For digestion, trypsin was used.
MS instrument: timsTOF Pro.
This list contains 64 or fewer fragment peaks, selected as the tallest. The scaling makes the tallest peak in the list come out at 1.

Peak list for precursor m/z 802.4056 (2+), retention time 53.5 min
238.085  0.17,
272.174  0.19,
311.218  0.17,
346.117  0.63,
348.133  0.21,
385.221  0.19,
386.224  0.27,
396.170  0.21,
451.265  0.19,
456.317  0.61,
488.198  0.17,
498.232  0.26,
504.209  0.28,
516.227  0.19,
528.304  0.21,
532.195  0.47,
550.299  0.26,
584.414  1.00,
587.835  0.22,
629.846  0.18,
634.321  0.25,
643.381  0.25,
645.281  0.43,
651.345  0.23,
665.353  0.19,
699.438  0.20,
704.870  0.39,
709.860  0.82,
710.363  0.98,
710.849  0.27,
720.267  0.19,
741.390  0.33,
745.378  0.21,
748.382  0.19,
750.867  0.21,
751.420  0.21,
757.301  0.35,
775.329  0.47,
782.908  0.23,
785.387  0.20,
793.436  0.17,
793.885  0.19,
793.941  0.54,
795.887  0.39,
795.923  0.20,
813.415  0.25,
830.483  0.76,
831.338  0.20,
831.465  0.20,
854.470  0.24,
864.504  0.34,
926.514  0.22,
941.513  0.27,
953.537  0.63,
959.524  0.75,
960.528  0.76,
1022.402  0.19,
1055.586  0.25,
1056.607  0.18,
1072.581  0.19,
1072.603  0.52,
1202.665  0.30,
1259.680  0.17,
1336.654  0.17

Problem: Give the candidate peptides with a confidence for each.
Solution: NAC(+57.02)WLEMDKPVLK
Confidence: 0.99

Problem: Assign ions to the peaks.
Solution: 346.117 is b3 | 456.317 is y4 | 504.209 is internal EMDK | 532.195 is b4 | 584.414 is y5 | 629.846 is y10++ | 645.281 is b5 | 699.438 is y6 | 709.860 is y11++ | 710.363 is y11++ isotope | 745.378 is y12++ | 757.301 is b6-NH3 | 793.885 is precursor-NH3++ | 830.483 is y7 | 941.513 is y8-H2O | 959.524 is y8 | 960.528 is y8 isotope | 1055.586 is y9-NH3 | 1072.603 is y9

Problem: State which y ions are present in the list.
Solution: y4, y5, y6, y7, y8, y9, y10, y11 and y12.